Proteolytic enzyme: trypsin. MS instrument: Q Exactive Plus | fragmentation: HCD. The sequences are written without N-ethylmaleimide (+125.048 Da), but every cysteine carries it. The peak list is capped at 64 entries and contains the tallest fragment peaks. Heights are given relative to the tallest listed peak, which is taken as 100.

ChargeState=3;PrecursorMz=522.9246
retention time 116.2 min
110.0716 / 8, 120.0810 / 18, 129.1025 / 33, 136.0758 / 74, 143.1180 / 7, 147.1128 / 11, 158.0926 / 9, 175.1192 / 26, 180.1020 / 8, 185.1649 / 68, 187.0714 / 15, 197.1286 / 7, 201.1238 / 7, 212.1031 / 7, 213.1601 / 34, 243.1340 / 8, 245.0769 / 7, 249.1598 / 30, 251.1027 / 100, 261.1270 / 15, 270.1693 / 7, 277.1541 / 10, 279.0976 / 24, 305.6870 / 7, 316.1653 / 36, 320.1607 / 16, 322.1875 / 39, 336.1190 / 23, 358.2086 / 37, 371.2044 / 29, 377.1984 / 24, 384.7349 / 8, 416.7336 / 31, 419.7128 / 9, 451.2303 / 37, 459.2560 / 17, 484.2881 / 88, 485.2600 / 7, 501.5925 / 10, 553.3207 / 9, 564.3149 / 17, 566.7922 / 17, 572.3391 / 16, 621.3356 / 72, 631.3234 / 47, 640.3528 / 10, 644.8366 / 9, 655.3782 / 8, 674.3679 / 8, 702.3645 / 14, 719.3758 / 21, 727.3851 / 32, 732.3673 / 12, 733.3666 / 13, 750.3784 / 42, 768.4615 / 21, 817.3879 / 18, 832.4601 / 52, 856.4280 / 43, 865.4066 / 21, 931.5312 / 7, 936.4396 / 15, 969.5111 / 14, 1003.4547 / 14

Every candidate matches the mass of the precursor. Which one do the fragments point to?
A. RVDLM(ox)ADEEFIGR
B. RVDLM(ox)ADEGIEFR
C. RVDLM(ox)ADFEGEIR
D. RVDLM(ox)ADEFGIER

Final answer: B, RVDLM(ox)ADEGIEFR.

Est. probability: 99%
Ions assigned: 484.29 = b4 | 621.34 = y5 | 631.32 = b5 | 750.38 = y6 | 322.19 = y2 | 451.23 = y3 | 316.17 = b5^2 | 371.20 = b3 | 175.12 = y1 | 865.41 = y7 | 120.08 = b2-17^2 | 817.39 = b7 | 564.31 = y4 | 936.44 = y8 | 702.36 = b6 | 1003.45 = b9 | 732.37 = y6-18 | 501.59 = precursor-64^3 | 158.09 = y1-17 | 674.37 = a6
Likely also present: LVLM(ox)LTPNK, charge 2, m/z 522.81; its peaks: 147.11 = y1 | 213.16 = b2 | 358.21 = y3 | 459.26 = y4 | 572.34 = y5 | 719.38 = y6 | 832.46 = y7 | 931.53 = y8